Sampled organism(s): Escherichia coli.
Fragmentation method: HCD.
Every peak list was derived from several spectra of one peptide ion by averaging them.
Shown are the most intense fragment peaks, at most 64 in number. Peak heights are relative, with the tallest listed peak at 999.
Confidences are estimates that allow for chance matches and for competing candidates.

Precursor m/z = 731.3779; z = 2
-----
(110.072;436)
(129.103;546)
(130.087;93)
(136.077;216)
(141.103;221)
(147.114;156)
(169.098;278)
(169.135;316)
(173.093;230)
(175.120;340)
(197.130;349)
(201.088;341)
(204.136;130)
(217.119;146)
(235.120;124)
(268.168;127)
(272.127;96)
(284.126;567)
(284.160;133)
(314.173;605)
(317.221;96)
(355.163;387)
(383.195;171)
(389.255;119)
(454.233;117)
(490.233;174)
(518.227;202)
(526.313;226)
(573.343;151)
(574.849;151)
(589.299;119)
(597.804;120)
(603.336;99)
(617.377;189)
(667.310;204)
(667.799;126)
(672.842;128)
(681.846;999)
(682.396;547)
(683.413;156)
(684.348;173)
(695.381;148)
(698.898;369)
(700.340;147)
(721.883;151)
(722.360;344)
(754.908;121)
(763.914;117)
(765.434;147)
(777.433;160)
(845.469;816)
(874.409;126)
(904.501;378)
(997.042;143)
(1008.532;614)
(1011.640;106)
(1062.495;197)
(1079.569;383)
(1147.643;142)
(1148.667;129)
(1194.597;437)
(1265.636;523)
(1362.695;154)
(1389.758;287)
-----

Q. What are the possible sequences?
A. VPADAYYGVHTLR
Estimated confidence: 99%
Alternative assignments: -

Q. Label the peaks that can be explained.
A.
ion	m/z
y1	175.120
y3	389.255
y4	526.313
y7	845.469
y8	1008.532
y9	1079.569
y10	1194.597
y10^2	597.804
y11	1265.636
y12	1362.695
y12^2	681.846
b2	197.130
b3	268.168
b4	383.195
b5	454.233
y12-18^2	672.842
a2	169.135
internal PA-28	141.103
internal PA	169.098
internal PAD	284.126
internal PADA	355.163
internal PADAY	518.227
imm. H	110.072
imm. Y	136.077

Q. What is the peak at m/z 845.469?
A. The peak at m/z 845.469 is the ion y7, which here means the last 7 residues (YGVHTLR), charge 1+.

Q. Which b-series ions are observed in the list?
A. b2, b3, b4 and b5.